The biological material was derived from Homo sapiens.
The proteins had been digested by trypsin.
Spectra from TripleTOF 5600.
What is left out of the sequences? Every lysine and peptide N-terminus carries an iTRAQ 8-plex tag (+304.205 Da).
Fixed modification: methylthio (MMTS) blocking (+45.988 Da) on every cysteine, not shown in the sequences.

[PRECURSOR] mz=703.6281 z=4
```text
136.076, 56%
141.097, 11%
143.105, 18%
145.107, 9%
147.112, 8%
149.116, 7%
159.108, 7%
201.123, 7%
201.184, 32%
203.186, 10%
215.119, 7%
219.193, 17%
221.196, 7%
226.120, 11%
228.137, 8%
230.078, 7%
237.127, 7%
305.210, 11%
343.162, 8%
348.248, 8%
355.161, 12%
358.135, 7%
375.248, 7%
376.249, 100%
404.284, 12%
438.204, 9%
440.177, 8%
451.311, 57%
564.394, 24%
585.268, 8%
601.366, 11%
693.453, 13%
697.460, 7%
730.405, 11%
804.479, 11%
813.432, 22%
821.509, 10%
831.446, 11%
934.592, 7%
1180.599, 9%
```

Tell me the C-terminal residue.
K (lysine).

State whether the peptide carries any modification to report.
The answer is no.

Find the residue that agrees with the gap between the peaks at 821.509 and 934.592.
The step is 113.083; leucine or isoleucine (L/I) has residue mass 113.084 and matches it.

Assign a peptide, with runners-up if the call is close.
1. APQETYADIGGLDNQIQEIK, 0.99

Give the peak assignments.
451.311: y1, 564.394: y2, 693.453: y3, 821.509: y4, 934.592: y5, 376.249: b1, 601.366: b3, 730.405: b4, 831.446: b5, 1180.599: b8, 804.479: y4-NH3, 813.432: b5-H2O, 348.248: a1, 226.120: PQ internal, 228.137: IGG internal, 230.078: DN internal, 343.162: LDN internal, 355.161: PQE internal, 358.135: DNQ internal, 136.076: Y immonium